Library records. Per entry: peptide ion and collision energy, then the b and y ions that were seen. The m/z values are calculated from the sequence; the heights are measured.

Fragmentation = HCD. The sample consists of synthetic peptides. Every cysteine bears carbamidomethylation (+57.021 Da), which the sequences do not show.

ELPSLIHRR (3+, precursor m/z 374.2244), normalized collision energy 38
175.1190 | 85 (y1)
234.6431 | 10 (y3++)
243.1339 | 3 (b2)
291.1852 | 14 (y4++)
331.2201 | 5 (y2)
347.7272 | 19 (y5++)
391.2432 | 100 (y6++)
439.7696 | 66 (y7++)
468.2790 | 19 (y3)
581.3630 | 10 (y4)
694.4471 | 3 (y5)
781.4791 | 8 (y6)

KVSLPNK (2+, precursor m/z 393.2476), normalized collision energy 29
147.1128 | 16 (y1)
228.1707 | 5 (b2)
261.1557 | 9 (y2)
315.2027 | 1 (b3)
358.2085 | 100 (y3)
428.2867 | 11 (b4)
471.2926 | 7 (y4)
525.3395 | 1 (b5)
558.3246 | 46 (y5)
639.3824 | 4 (b6)
657.3930 | 35 (y6)

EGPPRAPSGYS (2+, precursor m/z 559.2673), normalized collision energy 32
106.0499 | 24 (y1)
187.0713 | 3 (b2)
269.1132 | 17 (y2)
425.2143 | 4 (b9++)
466.2352 | 35 (y9++)
494.7460 | 2 (y10++)
506.7460 | 4 (b10++)
510.2195 | 6 (y5)
537.2780 | 4 (b5)
581.2566 | 2 (y6)
608.3151 | 7 (b6)
705.3679 | 2 (b7)
737.3577 | 8 (y7)
792.3999 | 20 (b8)
834.4105 | 37 (y8)
849.4213 | 100 (b9)
931.4632 | 11 (y9)
988.4847 | 3 (y10)
1012.4847 | 16 (b10)

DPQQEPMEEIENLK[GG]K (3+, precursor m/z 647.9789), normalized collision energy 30
147.1128 | 7 (y1)
213.0870 | 7 (b2)
308.6925 | 2 (y4++)
341.1456 | 8 (b3)
373.2138 | 2 (y5++)
389.2507 | 32 (y2)
429.7558 | 4 (y6++)
469.2041 | 20 (b4)
502.3347 | 22 (y3)
598.2467 | 100 (b5)
616.3777 | 47 (y4)
672.8450 | 21 (y10++)
695.2995 | 18 (b6)
737.3663 | 2 (y11++)
745.4203 | 82 (y5)
826.3400 | 29 (b7)
858.5043 | 29 (y6)
865.4249 | 2 (y13++)
955.3826 | 32 (b8)
987.5469 | 15 (y7)
1084.4252 | 54 (b9)
1116.5895 | 9 (y8)
1197.5093 | 3 (b10)
1247.6300 | 3 (y9)
1344.6827 | 2 (y10)

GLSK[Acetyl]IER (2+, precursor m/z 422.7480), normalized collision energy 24
171.1128 | 21 (b2)
175.1190 | 8 (y1)
258.1448 | 9 (b3)
294.1792 | 3 (y4++)
304.1616 | 13 (y2)
337.6952 | 38 (y5++)
394.2372 | 6 (y6++)
417.2456 | 26 (y3)
587.3511 | 16 (y4)
674.3832 | 100 (y5)

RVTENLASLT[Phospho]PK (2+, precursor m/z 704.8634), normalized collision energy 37
147.1128 | 20 (y1)
244.1656 | 100 (y2)
256.1768 | 1 (b2)
357.2007 | 3 (b6++)
392.7192 | 4 (b7++)
425.1796 | 2 (y3)
436.2352 | 3 (b8++)
486.2671 | 8 (b4)
583.2843 | 3 (b10++)
600.3100 | 20 (b5)
713.3940 | 20 (b6)
784.4312 | 36 (b7)
871.4632 | 36 (b8)
984.5472 | 22 (b9)

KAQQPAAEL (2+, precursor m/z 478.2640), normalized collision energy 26
132.1019 | 54 (y1)
200.1394 | 2 (b2)
261.1445 | 12 (y2)
277.1583 | 13 (b5++)
312.6768 | 22 (b6++)
328.1979 | 8 (b3)
332.1816 | 6 (y3)
348.1954 | 8 (b7++)
412.7167 | 7 (b8++)
456.2565 | 26 (b4)
500.2715 | 27 (y5)
553.3093 | 2 (b5)
624.3464 | 42 (b6)
628.3301 | 3 (y6)
695.3835 | 93 (b7)
824.4261 | 100 (b8)

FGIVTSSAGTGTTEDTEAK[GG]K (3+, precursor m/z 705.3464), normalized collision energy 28
147.1128 | 16 (y1)
205.0972 | 38 (b2)
318.1812 | 92 (b3)
389.2507 | 42 (y2)
417.2496 | 22 (b4)
460.2878 | 27 (y3)
518.2513 | 6 (y8++)
568.7751 | 7 (y9++)
589.3304 | 22 (y4)
597.2858 | 8 (y10++)
647.8097 | 13 (y11++)
676.3204 | 26 (y12++)
690.3781 | 34 (y5)
711.8390 | 21 (y13++)
755.3550 | 28 (y14++)
798.8710 | 35 (y15++)
805.4050 | 59 (y6)
849.3948 | 100 (y16++)
898.9291 | 56 (y17++)
934.4476 | 42 (y7)
955.4711 | 7 (y18++)
983.9818 | 10 (y19++)
1035.4952 | 51 (y8)
1079.5367 | 7 (b12)
1136.5430 | 17 (y9)
1180.5845 | 25 (b13)
1193.5645 | 44 (y10)
1294.6121 | 14 (y11)
1351.6335 | 34 (y12)

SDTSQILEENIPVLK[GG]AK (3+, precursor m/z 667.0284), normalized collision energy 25
147.1128 | 2 (y1)
203.0663 | 7 (b2)
218.1499 | 4 (y2)
304.1139 | 4 (b3)
385.2502 | 46 (y6++)
391.1460 | 1 (b4)
441.7922 | 2 (y7++)
460.2878 | 4 (y3)
519.2045 | 4 (b5)
573.3719 | 9 (y4)
627.8563 | 2 (y10++)
632.2886 | 10 (b6)
672.4403 | 6 (y5)
684.3983 | 5 (y11++)
740.9403 | 3 (y12++)
745.3727 | 7 (b7)
769.4930 | 100 (y6)
804.9696 | 3 (y13++)
848.4856 | 5 (y14++)
874.4153 | 5 (b8)
882.5771 | 2 (y7)
899.0095 | 6 (y15++)
956.5229 | 1 (y16++)
996.6201 | 3 (y8)
1003.4578 | 6 (b9)
1117.5007 | 15 (b10)
1125.6626 | 2 (y9)
1230.5848 | 6 (b11)
1254.7052 | 2 (y10)
1367.7893 | 1 (y11)

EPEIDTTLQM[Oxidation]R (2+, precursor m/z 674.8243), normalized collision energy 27
175.1190 | 9 (y1)
227.1026 | 6 (b2)
322.1544 | 17 (y2)
356.1452 | 6 (b3)
450.2129 | 31 (y3)
469.2293 | 2 (b4)
497.2553 | 6 (y8++)
561.7766 | 3 (y9++)
563.2970 | 24 (y4)
610.3030 | 14 (y10++)
664.3447 | 31 (y5)
765.3923 | 48 (y6)
880.4193 | 100 (y7)
993.5034 | 15 (y8)
1122.5459 | 11 (y9)
1219.5988 | 1 (y10)